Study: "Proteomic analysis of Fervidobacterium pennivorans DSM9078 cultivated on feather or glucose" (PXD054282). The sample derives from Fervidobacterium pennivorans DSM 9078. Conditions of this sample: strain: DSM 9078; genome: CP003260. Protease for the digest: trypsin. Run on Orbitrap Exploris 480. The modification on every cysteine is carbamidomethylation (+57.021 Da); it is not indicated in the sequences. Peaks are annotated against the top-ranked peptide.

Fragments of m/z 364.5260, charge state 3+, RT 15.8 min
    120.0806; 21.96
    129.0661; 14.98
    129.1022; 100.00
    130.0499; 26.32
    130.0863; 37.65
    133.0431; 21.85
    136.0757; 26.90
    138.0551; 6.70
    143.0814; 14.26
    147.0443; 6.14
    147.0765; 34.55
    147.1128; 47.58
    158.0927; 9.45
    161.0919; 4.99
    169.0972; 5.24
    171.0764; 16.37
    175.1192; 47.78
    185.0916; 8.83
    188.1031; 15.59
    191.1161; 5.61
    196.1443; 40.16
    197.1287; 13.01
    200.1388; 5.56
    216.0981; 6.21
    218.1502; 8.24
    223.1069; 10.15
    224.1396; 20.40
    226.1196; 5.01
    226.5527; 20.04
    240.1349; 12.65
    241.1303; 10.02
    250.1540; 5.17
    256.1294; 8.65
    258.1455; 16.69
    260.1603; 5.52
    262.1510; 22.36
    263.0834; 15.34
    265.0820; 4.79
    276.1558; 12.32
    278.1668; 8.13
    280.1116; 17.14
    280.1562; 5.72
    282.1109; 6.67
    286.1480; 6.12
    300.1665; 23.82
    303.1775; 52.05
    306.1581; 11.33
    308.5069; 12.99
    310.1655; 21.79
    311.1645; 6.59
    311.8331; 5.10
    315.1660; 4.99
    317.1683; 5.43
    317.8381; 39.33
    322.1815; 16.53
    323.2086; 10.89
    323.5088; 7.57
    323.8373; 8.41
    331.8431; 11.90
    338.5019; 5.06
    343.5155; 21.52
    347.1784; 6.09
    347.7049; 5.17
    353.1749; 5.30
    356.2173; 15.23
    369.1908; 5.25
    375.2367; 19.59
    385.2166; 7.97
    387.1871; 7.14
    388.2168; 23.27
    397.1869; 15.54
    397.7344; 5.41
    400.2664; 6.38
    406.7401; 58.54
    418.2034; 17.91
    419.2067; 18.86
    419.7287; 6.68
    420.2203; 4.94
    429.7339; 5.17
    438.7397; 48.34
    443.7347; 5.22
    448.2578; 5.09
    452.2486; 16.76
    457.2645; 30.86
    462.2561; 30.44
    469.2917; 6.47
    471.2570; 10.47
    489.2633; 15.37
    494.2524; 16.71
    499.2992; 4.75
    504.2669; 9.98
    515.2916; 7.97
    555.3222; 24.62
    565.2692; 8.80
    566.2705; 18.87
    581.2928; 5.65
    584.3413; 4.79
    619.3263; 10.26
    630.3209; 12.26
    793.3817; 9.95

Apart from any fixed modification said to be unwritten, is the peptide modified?
Yes, modified as follows: oxidation on M6.

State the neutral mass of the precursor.
The neutral mass is 1090.556 Da, from (m/z − 1.00728) × 3.

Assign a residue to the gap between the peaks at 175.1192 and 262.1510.
Gap: 87.0318 | Match: serine (S) | Residue mass: 87.0320

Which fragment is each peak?
  158.0927 y1-NH3
  175.1192 y1
  188.1031 a2
  216.0981 b2
  262.1510 y2
  278.1668 y5-CH4SO++
  310.1655 y5++
  356.2173 y6-CH4SO++
  375.2367 y3
  388.2168 y6++
  406.7401 y7-CH4SO++
  429.7339 y7-H2O++
  438.7397 y7++
  457.2645 y8-CH4SO++
  489.2633 y8++
  555.3222 y5-CH4SO
  619.3263 y5

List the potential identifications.
NTTRPM[Oxidation]LSR, 0.99
Looks chimeric with: ITSYDDKPR (3+, m/z 365.52): y3 400.2664, y4 515.2916, y5 630.3209, y6 793.3817